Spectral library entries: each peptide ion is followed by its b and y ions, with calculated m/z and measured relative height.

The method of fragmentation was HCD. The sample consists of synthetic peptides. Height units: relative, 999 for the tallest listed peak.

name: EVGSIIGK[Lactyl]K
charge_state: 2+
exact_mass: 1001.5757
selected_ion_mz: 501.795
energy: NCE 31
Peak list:
147.113 179 "y1"
229.118 190 "b2"
259.171 9 "y4^2+"
286.140 25 "b3"
315.713 29 "y5^2+"
347.229 134 "y2"
359.229 13 "y6^2+"
373.172 18 "b4"
387.740 12 "y7^2+"
404.250 999 "y3"
437.274 10 "y8^2+"
486.256 5 "b5"
517.334 935 "y4"
599.340 8 "b6"
630.419 281 "y5"
656.361 1 "b7"
717.451 93 "y6"
774.472 796 "y7"
873.540 19 "y8"
END

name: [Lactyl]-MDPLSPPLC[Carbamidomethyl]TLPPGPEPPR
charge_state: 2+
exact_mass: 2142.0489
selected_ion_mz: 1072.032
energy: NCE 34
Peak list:
175.119 78 "y1"
369.224 276 "y3"
595.320 30 "y5"
652.341 37 "y6"
749.394 82 "y7"
846.447 999 "y8"
959.531 63 "y9"
1060.579 116 "y10"
END

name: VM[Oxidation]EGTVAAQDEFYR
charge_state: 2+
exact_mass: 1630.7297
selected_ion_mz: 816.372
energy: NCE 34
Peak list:
175.119 361 "y1"
247.111 267 "b2"
338.182 42 "y2"
376.154 81 "b3"
433.175 67 "b4"
485.251 111 "y3"
614.293 324 "y4"
729.320 118 "y5"
857.379 233 "y6"
928.416 457 "y7"
999.453 999 "y8"
1098.521 407 "y9"
1199.569 176 "y10"
1256.591 428 "y11"
1385.633 583 "y12"
END

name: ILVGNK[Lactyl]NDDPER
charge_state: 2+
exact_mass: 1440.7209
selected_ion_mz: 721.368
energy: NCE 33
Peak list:
175.119 679 "y1"
227.175 426 "b2"
304.162 308 "y2"
401.214 999 "y3"
516.241 150 "y4"
745.311 160 "y6"
945.427 205 "y7"
1116.492 653 "y9"
1215.560 508 "y10"
END